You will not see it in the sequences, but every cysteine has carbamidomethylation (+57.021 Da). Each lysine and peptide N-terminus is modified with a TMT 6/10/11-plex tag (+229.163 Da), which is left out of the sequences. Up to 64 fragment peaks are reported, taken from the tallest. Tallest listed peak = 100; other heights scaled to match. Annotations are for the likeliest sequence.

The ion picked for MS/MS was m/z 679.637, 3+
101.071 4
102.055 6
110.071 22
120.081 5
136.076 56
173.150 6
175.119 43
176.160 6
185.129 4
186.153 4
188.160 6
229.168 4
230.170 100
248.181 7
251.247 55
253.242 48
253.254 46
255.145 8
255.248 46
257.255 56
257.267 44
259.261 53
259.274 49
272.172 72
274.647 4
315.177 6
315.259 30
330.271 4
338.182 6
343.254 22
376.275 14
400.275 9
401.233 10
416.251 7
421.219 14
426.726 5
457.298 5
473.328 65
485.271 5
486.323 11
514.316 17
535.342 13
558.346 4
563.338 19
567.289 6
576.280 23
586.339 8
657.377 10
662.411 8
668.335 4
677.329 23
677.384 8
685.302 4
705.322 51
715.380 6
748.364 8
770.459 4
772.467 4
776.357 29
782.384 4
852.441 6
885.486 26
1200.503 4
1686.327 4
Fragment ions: 175.119 (y1 +R) | 338.182 (y2 +Y) | 567.289 (y4 +QT) | 668.335 (y5 +T) | 782.384 (y6 +N) | 416.251 (b1 +W) | 576.280 (b2 +C) | 705.322 (b3 +E) | 776.357 (b4 +A) | 421.219 (y3-H2O) | 677.329 (a3) | 748.364 (a4) | 101.071 (imm(Q)) | 102.055 (imm(E)) | 136.076 (imm(Y)) | 230.170 (cleaved tag)
Suggested sequence: WCEAYNSDNTQTYR (confident, 99%)
Mods: only the fixed ones; Calculated monoisotopic mass: 2035.8897 Da; Explained intensity: 30%; Backbone bonds with an ion: 9 of 13; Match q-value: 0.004; Source protein: Vitelline envelope sperm lysin receptor C-terminal domain-containing protein (MGAL_10B065699, A0A8B6EYP3); Residues: 217-230; Organism: Mytilus galloprovincialis; Observed mass: 2035.889 Da; Residues whose order the peaks leave open: Y5-D8, Q11-T12

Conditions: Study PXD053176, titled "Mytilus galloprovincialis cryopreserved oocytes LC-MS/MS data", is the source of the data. Species sampled: Mytilus galloprovincialis. Sample details: material: oocytes; multiplexed conditions: seawater control, DMSO 1.5 M, ethylene glycol 1.5 M, each cryoprotectant with flash freezing or monitored slow freezing; fraction: 3. Digestion was done with trypsin. Recorded on LTQ Orbitrap Elite.